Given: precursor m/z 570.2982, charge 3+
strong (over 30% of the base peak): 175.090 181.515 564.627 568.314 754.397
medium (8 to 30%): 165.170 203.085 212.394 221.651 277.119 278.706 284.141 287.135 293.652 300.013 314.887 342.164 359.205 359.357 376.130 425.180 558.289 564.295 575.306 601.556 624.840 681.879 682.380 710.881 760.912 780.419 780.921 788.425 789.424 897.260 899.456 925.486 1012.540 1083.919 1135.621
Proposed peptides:
1. MGGTGAVPLHGSLATPSR - probable
PTMs: none; Formula: C72H121N23O23S; Bonds covered: 7 of 17; Protein match: protein disulfide-isomerase (CHLRE_07g328150v5, A8IHI1); Location: 409-426
Peak labels:
287.135 int GTGA
359.205 y3
564.295 prec-H2O^3+
564.627 prec-NH3^3+
568.314 y11^2+
681.879 y14^2+
682.380 y14^2+ M+1
760.912 y16^2+
780.419 y17-H2O^2+
780.921 y17-H2O^2+ M+1
788.425 y8
789.424 y17^2+
925.486 y9
1135.621 y11

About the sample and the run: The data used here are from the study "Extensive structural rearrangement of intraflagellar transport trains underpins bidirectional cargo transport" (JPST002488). The analysed material came from Chlamydomonas reinhardtii. The sample: strain: CC-4422 (dhc1b-3, mt+); genotype: dhc1b-3 temperature-sensitive dynein-2 heavy chain mutant; material: cilia; treatment: 34 °C for 10 hours, in situ DSSO cross-linking; medium: Tris-acetate-phosphate (TAP); extract: DSSO cross-linked peptides, size exclusion chromatography fraction; fraction: SEC C4. Proteins were cut into peptides with trypsin. Which instrument? Orbitrap Eclipse.